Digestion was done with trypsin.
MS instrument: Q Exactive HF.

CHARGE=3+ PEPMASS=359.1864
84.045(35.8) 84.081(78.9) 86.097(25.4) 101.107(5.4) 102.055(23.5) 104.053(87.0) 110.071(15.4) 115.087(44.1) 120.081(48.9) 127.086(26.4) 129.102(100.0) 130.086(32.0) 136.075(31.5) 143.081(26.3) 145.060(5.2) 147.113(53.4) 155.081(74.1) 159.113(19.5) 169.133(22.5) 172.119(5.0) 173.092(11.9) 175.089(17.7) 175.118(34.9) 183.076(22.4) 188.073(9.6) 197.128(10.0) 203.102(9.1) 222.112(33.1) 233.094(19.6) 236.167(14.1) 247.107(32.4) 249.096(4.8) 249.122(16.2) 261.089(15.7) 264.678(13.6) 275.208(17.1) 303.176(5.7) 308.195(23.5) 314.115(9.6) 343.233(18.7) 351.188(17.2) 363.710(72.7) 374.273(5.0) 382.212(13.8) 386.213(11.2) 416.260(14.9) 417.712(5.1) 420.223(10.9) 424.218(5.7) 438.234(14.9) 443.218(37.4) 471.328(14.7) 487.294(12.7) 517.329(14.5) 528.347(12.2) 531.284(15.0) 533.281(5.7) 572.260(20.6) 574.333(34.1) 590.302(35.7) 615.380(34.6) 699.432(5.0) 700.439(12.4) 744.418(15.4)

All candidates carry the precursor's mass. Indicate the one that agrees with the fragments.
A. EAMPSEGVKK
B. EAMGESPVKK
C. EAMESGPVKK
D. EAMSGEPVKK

(C)
For the b and y ions, the match counts are 5 for A, 7 for B, 11 for C and 7 for D.

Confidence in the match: confident, 99%
Peak labels: {"immonium E-H2O": 84.045, "immonium K-NH3": 84.081, "immonium K": 101.107, "a1": 102.055, "immonium M": 104.053, "y1-H2O": 129.102, "y1-NH3": 130.086, "y1": 147.113, "a2": 173.092, "b2-H2O": 183.076, "y4++": 236.167, "y5++": 264.678, "y2": 275.208, "y6++": 308.195, "b3-H2O": 314.115, "y7-H2O++": 363.710, "y3": 374.273, "y8++": 438.234, "y4": 471.328, "y5": 528.347, "y6": 615.380, "y7": 744.418}